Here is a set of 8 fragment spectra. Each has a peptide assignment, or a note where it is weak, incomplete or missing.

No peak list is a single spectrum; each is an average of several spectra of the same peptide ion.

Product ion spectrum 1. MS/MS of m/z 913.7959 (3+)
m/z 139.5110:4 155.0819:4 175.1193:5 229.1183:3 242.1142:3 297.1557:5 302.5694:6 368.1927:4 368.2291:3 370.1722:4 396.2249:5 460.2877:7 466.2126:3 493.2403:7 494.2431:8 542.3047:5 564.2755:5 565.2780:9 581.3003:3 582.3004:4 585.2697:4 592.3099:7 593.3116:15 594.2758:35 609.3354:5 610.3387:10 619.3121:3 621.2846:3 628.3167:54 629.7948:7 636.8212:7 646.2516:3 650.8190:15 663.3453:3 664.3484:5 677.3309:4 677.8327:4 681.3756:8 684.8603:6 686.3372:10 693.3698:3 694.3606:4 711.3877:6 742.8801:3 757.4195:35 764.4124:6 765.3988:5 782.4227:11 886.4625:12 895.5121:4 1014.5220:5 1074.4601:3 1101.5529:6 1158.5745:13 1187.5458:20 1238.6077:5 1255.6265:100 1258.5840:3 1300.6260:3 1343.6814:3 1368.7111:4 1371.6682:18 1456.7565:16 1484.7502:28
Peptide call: LGNTRPC(cam)TTADLALPGSQEPAEATLR (strong, 90%)
Order taken from the database: L1-R5, P6-D11, P20-E22, A23-L25
Ion assignments: 155.0819: internal PG, 175.1193: y1, 229.1183: internal DL, 242.1142: internal PGS, 368.1927: b4-H2O, 370.1722: internal PGSQ, 460.2877: y4, 542.3047: b5, 585.2697: b11-H2O²⁺, 594.2758: b11²⁺, 619.3121: y12-H2O²⁺, 628.3167: y12²⁺, 646.2516: internal PC(cam)TTAD, 650.8190: b12²⁺, 677.3309: b13-H2O²⁺, 677.8327: b13-H2O²⁺ 13C, 684.8603: y13²⁺, 686.3372: b13²⁺, 742.8801: b14²⁺, 757.4195: y7, 886.4625: y8, 1014.5220: y9, 1101.5529: y10, 1158.5745: y11, 1187.5458: b11, 1238.6077: y12-NH3, 1255.6265: y12, 1300.6260: b12, 1343.6814: a13, 1368.7111: y13, 1371.6682: b13, 1456.7565: a14, 1484.7502: b14

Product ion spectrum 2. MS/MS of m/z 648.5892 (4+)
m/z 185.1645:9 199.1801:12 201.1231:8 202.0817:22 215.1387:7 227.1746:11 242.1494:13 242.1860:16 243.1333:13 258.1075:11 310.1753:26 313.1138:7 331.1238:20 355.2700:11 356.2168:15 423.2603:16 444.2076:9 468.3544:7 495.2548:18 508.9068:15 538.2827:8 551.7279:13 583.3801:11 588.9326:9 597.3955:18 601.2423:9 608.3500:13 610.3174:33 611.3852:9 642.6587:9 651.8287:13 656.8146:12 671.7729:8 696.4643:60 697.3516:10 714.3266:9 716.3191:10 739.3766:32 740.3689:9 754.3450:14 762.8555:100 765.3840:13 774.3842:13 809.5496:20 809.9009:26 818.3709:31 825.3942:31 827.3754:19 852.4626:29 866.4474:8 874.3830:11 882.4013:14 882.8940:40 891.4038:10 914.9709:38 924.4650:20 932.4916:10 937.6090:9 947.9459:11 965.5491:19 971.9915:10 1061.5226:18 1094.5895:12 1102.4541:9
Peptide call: LKILEVLQ(deam)EPDNHHVSAEDLYK (moderate, 70%) or LKILEVLQEPDN(deam)HHVSAEDLYK (very weak, 30%)
The peaks do not settle the modification site.
Taxon: Escherichia coli
Ion assignments, taking the likeliest candidate: 199.1801: internal IL-CO, 215.1387: internal LE-CO, 227.1746: internal IL, 242.1860: b2, 243.1333: internal LE, 310.1753: y2, 355.2700: b3, 356.2168: internal ILE, 423.2603: y3, 468.3544: b4, 508.9068: y13³⁺, 538.2827: y4, 597.3955: b5, 601.2423: internal PDNHH, 656.8146: y11²⁺, 696.4643: b6, 714.3266: y12²⁺, 754.3450: y13-NH3²⁺, 762.8555: y13²⁺, 809.5496: b7, 818.3709: y14-H2O²⁺, 825.3942: y7, 827.3754: y14²⁺, 882.8940: y15-H2O²⁺, 924.4650: y8, 1061.5226: y9

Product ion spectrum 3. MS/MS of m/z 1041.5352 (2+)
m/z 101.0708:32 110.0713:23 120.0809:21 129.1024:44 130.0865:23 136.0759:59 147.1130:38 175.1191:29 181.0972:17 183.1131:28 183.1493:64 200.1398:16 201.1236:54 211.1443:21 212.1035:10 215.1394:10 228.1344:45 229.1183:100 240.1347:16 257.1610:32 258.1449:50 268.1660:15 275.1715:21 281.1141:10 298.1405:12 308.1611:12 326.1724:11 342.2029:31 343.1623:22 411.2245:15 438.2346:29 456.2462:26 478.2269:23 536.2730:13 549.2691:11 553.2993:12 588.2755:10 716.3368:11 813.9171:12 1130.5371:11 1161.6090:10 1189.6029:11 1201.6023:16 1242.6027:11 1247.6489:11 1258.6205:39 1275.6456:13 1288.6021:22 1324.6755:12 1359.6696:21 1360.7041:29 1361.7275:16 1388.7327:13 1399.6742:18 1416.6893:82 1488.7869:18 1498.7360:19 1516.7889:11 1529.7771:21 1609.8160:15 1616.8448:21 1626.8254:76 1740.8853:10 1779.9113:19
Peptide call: LDLNPIGTGPFQLQQYQK + a sodium ion in place of a proton (+21.982 Da) (site open) (very strong, 99%)
Taxon: Escherichia coli
Ion assignments: 101.0708: Imm-Q, 120.0809: Imm-F, 136.0759: Imm-Y, 183.1493: internal PI-CO, 200.1398: internal LN-CO, 201.1236: a2, 211.1443: internal PI, 212.1035: internal NP, 228.1344: internal LN, 229.1183: b2, 268.1660: internal PIG, 342.2029: b3, 343.1623: internal DLN, 438.2346: b4-H2O, 456.2462: b4, 536.2730: b5-NH3, 553.2993: b5, 588.2755: y4, 716.3368: y5, 813.9171: y14²⁺, 1201.6023: y9, 1258.6205: y10, 1359.6696: y11, 1399.6742: y12-NH3, 1416.6893: y12, 1529.7771: y13, 1626.8254: y14, 1740.8853: y15

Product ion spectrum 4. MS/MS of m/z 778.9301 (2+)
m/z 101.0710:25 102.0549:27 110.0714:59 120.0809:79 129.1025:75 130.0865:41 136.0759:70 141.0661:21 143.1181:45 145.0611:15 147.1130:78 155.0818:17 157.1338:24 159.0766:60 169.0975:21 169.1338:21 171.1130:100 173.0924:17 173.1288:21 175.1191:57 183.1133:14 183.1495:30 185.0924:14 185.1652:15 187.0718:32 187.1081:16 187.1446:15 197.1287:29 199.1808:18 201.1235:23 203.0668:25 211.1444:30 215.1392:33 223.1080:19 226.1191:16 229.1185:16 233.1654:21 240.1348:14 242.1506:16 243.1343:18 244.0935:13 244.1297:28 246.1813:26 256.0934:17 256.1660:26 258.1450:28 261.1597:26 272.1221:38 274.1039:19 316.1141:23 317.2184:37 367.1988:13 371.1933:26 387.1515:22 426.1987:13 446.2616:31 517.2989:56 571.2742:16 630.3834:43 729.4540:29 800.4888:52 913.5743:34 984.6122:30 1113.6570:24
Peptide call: LGSN(deam)AEALAVIAEAVK (very strong, 99%)
Taxon: Escherichia coli; Order taken from the database: L1-G2, N4-A5
Ion assignments: 102.0549: Imm-E, 129.1025: y1-H2O, 130.0865: y1-NH3, 143.1181: a2, 147.1130: y1, 171.1130: b2, 240.1348: b3-H2O, 246.1813: y2, 256.0934: internal SN(deam)A-H2O, 256.1660: internal ALA, 258.1450: b3, 272.1221: internal AEA, 274.1039: internal SN(deam)A, 316.1141: internal N(deam)AE, 317.2184: y3, 371.1933: internal AEAV, 387.1515: internal N(deam)AEA, 426.1987: b5-H2O, 446.2616: y4, 517.2989: y5, 630.3834: y6, 729.4540: y7, 800.4888: y8, 913.5743: y9, 984.6122: y10, 1113.6570: y11

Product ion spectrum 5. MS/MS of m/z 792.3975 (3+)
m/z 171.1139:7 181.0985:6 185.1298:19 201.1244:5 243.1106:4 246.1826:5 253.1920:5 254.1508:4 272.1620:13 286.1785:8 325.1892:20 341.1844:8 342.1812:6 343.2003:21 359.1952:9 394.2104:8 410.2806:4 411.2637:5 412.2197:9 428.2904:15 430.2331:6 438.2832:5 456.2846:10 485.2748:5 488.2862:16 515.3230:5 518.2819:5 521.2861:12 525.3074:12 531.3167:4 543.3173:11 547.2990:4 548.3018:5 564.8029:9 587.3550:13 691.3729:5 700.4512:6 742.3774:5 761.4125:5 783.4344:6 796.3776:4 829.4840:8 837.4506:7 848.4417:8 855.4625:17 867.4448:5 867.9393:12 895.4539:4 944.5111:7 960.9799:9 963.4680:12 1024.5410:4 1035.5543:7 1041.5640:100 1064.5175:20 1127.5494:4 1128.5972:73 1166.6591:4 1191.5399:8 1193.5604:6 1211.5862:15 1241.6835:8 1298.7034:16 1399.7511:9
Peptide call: LGANVWPLN(deam)TVQFSNHTQYGK (very weak, 25%) or LGANVWPLNTVQFSN(deam)HTQYGK (very weak, 20%) or LGAN(deam)VWPLNTVQFSNHTQYGK (very weak, 10%)
The peaks do not settle the modification site.
Ion assignments, taking the likeliest candidate: 171.1139: b2, 867.9393: y15²⁺, 960.9799: y16²⁺, 1064.5175: y9-NH3, 1166.6591: b11, 1191.5399: y10-H2O

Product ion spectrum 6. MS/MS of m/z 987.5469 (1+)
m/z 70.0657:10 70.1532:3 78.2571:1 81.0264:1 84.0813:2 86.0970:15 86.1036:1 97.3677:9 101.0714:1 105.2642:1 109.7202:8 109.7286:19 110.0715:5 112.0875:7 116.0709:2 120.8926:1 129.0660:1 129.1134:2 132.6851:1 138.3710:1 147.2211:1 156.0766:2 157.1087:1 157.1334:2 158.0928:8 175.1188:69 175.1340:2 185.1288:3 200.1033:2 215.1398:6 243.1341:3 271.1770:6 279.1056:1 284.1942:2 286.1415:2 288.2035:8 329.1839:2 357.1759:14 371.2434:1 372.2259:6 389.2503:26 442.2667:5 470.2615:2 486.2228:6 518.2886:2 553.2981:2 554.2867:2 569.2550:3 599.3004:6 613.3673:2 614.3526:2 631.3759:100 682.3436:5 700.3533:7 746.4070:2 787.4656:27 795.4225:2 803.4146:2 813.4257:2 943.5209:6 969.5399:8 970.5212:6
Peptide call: LAGDLETLR (very strong, 99%)
Taxon: Escherichia coli; Order taken from the database: L1-A2
Ion assignments: 86.0970: Imm-L/I, 101.0714: internal AG-CO, 112.0875: Imm-R-NH3, 129.0660: internal AG, 129.1134: Imm-R, 157.1087: y1-H2O, 157.1334: a2, 175.1188: y1, 185.1288: b2, 215.1398: internal TL, 243.1341: internal LE, 286.1415: internal GDL, 288.2035: y2, 329.1839: a4, 357.1759: b4, 371.2434: y3-H2O, 389.2503: y3, 442.2667: a5, 470.2615: b5, 518.2886: y4, 599.3004: b6, 613.3673: y5-H2O, 614.3526: y5-NH3, 631.3759: y5, 682.3436: b7-H2O, 700.3533: b7, 746.4070: y6, 795.4225: b8-H2O, 803.4146: y7, 813.4257: b8, 969.5399: prec-H2O, 970.5212: prec-NH3

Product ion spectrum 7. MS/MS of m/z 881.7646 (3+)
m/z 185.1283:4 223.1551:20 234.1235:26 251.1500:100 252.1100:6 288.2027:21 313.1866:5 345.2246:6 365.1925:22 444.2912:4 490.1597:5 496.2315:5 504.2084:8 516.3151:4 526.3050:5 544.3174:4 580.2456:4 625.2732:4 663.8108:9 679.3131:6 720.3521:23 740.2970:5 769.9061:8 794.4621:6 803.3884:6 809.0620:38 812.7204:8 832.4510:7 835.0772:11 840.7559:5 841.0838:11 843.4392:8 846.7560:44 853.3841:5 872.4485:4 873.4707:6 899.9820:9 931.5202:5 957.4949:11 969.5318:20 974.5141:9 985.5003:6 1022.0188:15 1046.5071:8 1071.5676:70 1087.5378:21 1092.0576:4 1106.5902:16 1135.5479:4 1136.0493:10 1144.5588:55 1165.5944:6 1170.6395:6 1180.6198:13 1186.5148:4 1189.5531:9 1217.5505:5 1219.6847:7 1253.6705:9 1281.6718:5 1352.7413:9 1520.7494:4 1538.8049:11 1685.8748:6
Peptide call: LHNMEDLFGEVMVPTEEVVEIRG (strong, 90%)
Taxon: Escherichia coli; Order taken from the database: L1-H2, F8-E10, V11-E20, I21-G23
Ion assignments: 223.1551: a2, 251.1500: b2, 345.2246: y3, 365.1925: b3, 490.1597: internal NMED, 496.2315: b4, 625.2732: b5, 740.2970: b6, 853.3841: b7, 1186.5148: b10

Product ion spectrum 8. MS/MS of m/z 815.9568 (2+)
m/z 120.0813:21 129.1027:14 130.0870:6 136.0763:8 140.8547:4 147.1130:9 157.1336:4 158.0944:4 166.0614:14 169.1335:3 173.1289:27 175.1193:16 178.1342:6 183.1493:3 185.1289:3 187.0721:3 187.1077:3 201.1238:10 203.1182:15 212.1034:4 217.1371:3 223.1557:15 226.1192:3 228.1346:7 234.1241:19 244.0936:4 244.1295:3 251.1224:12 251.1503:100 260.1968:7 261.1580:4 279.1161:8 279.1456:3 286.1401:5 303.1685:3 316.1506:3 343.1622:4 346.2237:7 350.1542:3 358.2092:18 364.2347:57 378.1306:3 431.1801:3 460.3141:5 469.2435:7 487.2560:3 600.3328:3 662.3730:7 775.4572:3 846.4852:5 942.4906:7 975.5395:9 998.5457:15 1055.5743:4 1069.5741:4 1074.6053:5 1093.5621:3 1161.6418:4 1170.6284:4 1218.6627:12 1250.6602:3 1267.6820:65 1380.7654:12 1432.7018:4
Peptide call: LHLPTAPWQLLADR (strong, 90%)
Order taken from the database: L1-H2, P7-D13
Ion assignments: 157.1336: internal LA-CO, 158.0944: y1-NH3, 175.1193: y1, 185.1289: internal LA, 187.0721: internal AD, 223.1557: a2, 251.1503: b2, 346.2237: b3-H2O, 364.2347: b3, 998.5457: y8, 1069.5741: y9, 1170.6284: y10, 1250.6602: y11-NH3, 1267.6820: y11, 1380.7654: y12

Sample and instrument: The sample was taken from Escherichia coli. Fragmentation was carried out by HCD.